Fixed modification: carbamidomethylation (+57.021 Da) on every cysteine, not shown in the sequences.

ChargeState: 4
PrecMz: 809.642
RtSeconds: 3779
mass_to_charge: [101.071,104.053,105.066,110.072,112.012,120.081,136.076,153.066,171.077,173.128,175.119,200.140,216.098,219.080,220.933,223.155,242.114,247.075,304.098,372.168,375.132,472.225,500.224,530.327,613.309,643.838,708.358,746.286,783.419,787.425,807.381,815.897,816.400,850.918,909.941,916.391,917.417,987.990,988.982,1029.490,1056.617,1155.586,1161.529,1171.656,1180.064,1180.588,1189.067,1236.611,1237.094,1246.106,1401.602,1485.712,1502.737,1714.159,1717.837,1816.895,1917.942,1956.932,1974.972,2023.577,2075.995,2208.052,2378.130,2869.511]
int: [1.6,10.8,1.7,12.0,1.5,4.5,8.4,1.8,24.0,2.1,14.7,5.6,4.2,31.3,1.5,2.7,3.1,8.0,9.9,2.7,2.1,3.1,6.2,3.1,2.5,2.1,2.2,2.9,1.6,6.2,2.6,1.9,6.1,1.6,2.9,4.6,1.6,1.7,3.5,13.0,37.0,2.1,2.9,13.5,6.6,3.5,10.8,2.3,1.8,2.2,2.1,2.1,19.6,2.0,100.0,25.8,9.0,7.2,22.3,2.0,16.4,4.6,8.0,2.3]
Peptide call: DMGAAYHIGIMTGTVSQSEDDLRGAEELIR
Confidence: 99%
Modified residues: none
Molecular formula: C135H219N39O49S2
Intensity explained: 81%
From protein: Lipoprotein (TPE_2481, S6A1W7)
Measured neutral mass: 3234.539 Da
Order not fixed by the main ion series: D1-M2, A5-H7, L22-R23, G24-E26, E27-I29
Explained peaks:
ion	m/z
y1 +R	175.12
y4 +ELI	530.33
y7 +GAE	787.43
y9 +LR	1056.62
y10 +D	1171.66
y11^2 +D	643.84
y12^2 +E	708.36
y13 +S	1502.74
y14^2 +Q	815.90
y15 +S	1717.84
y16 +V	1816.90
y17 +T	1917.94
y18 +G	1974.97
y18^2	987.99
y19 +T	2076.00
y22^2 +GIM	1189.07
b2 +DM	247.08
b3 +G	304.10
b4 +A	375.13
b7 +AYH	746.29
b9 +IG	916.39
b10 +I	1029.49
y13-17	1485.71
y14-17^2	807.38
y15-17^2	850.92
y18-18	1956.93
y22-18^2	1180.06
y22-17^2	1180.59
y23-18^2	1236.61
y23-17^2	1237.09
b14-18	1401.60
a2	219.08
SQ internal	216.10
AYH internal	372.17
immonium Q	101.07
immonium M	104.05
immonium H	110.07
immonium Y	136.08

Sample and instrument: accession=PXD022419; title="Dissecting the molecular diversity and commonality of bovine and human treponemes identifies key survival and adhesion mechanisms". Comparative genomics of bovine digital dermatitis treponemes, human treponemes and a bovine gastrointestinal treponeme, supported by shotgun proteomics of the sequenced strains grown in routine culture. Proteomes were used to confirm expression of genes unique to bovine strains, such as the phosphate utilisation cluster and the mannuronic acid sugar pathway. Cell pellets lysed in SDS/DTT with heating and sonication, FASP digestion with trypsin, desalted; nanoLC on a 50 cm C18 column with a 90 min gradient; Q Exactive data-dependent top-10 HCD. Conditions of this sample: organism: Treponema pedis; material: cell pellet. Peptides were produced with trypsin as the protease. Instrument of acquisition: Q Exactive.